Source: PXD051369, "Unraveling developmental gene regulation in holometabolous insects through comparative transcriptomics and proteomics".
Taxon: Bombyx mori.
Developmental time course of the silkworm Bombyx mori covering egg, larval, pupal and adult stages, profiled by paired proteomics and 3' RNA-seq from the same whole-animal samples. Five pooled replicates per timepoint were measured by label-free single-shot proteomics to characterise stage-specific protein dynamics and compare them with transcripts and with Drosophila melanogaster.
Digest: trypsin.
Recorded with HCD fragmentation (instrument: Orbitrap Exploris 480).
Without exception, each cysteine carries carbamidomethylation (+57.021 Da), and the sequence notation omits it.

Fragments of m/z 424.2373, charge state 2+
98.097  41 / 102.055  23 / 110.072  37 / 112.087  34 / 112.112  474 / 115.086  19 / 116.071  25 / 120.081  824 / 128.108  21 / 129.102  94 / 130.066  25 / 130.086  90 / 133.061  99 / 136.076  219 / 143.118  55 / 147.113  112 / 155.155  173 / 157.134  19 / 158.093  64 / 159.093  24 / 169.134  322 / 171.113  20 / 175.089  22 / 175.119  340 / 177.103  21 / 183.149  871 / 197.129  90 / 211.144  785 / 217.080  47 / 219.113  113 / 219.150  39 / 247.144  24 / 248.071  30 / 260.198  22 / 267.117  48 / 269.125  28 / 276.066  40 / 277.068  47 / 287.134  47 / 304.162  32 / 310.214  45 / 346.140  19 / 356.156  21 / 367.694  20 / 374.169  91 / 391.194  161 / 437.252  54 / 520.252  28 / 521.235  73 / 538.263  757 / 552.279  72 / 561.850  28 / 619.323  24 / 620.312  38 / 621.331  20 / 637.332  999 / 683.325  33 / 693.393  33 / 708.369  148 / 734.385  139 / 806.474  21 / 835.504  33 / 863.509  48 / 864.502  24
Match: (+26)-IAVFSER 0.80
Measured neutral mass: 846.460 Da
Assigned peaks:
175.119  y(1)
304.162  y(2)
391.194  y(3)
538.263  y(4)
637.332  y(5)
708.369  y(6)
211.144  b(2)
310.214  b(3)
158.093  y(1)-NH3
287.134  y(2)-NH3
374.169  y(3)-NH3
520.252  y(4)-H2O
521.235  y(4)-NH3
619.323  y(5)-H2O
112.112  a(1)
183.149  a(2)
143.118  int(AV-CO)
171.113  int(AV)
217.080  int(SE)
219.150  int(VF-CO)
247.144  int(VF)
102.055  immonium E
112.087  immonium R-NH3
120.081  immonium F